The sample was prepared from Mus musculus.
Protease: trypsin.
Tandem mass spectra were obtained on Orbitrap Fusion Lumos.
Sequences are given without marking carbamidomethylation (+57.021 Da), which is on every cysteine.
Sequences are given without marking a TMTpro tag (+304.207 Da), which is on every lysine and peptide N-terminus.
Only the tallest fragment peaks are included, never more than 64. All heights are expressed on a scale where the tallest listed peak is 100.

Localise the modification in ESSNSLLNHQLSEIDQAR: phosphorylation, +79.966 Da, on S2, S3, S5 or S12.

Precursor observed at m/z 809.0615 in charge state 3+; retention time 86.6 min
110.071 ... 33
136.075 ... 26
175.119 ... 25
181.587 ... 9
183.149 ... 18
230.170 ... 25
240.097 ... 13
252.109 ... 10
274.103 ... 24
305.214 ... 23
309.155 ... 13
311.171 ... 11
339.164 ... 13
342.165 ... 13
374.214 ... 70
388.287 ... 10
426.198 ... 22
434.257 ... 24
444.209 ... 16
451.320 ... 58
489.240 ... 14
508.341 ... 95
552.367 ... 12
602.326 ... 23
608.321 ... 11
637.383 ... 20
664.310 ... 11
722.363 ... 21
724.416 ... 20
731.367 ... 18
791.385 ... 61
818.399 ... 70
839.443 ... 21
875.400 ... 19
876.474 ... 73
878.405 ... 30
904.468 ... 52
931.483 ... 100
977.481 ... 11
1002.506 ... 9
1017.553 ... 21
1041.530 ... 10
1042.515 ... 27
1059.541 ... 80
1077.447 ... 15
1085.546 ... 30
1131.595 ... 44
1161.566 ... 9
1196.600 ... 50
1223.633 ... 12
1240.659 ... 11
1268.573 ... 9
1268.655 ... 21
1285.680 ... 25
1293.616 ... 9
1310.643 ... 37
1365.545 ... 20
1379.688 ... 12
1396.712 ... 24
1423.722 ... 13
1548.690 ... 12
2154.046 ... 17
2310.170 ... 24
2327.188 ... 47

On the basis of b(3) at 608.321 and b(4) at 722.363, the site that fits is S5, not S3. Localization to S5 is in line with b(3) at 608.321 and b(4) at 722.363; localization to S2 is not. y(7) at 818.399, y(8) at 931.483 and y(9) at 1059.541: consistent with S5, not with S12. The location is S5: ESSNS(ph)LLNHQLSEIDQAR.

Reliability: near certain
Labelled peaks:
175.12,y(1)
374.21,y(3)
489.24,y(4)
602.33,y(5)
731.37,y(6)
818.40,y(7)
931.48,y(8)
1059.54,y(9)
1196.60,y(10)
1310.64,y(11)
1423.72,y(12)
434.26,b(1)
608.32,b(3)
722.36,b(4)
1041.53,y(9)-H2O
1042.52,y(9)-NH3
1293.62,y(11)-NH3
791.39,b(5)-H3PO4
904.47,b(6)-H3PO4
1017.55,b(7)-H3PO4
1131.60,b(8)-H3PO4
1268.66,b(9)-H3PO4
1396.71,b(10)-H3PO4
252.11,internal-NH
110.07,imm H
305.21,whole tag